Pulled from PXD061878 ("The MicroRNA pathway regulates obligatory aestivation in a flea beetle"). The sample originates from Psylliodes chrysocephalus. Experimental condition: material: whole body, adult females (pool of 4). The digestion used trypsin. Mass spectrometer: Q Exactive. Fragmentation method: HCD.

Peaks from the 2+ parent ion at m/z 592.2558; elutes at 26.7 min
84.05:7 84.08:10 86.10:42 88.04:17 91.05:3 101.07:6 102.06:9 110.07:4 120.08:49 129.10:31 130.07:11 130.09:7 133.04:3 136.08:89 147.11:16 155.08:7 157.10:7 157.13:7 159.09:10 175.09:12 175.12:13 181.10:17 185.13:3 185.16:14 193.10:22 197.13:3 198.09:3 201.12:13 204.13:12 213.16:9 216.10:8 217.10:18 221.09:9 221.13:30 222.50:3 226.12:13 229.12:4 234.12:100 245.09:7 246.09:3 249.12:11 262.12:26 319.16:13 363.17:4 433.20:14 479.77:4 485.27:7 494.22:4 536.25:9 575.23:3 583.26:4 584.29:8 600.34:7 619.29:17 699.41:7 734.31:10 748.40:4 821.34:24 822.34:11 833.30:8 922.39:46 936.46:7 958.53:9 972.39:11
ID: NFTSDWNDGK, probability 0.99
PTMs: none
Formula: C51H70N14O19
Monoisotopic mass: 1182.4942 Da
Matched intensity: 45%
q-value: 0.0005
Neutral mass: 1182.497 Da
Peak annotations:
84.05 7 unknown
84.08 10 imm(K-NH3)
86.10 42 unknown
88.04 17 imm(D)
91.05 3 unknown
101.07 6 unknown
102.06 9 unknown
110.07 4 unknown
120.08 49 imm(F)
129.10 31 y1-H2O
130.07 11 unknown
130.09 7 y1-NH3
133.04 3 unknown
136.08 89 unknown
147.11 16 y1
155.08 7 unknown
157.10 7 unknown
157.13 7 unknown
159.09 10 imm(W)
175.09 12 unknown
175.12 13 unknown
181.10 17 unknown
185.13 3 unknown
185.16 14 unknown
193.10 22 unknown
197.13 3 unknown
198.09 3 unknown
201.12 13 unknown
204.13 12 y2
213.16 9 unknown
216.10 8 unknown
217.10 18 unknown
221.09 9 unknown
221.13 30 unknown
222.50 3 unknown
226.12 13 unknown
229.12 4 unknown
234.12 100 a2
245.09 7 b2-NH3
246.09 3 unknown
249.12 11 unknown
262.12 26 b2
319.16 13 y3
363.17 4 b3
433.20 14 y4
479.77 4 unknown
485.27 7 unknown
494.22 4 unknown
536.25 9 unknown
575.23 3 unknown
583.26 4 unknown
584.29 8 unknown
600.34 7 unknown
619.29 17 y5
699.41 7 unknown
734.31 10 y6
748.40 4 unknown
821.34 24 y7
822.34 11 unknown
833.30 8 unknown
922.39 46 y8
936.46 7 unknown
958.53 9 unknown
972.39 11 unknown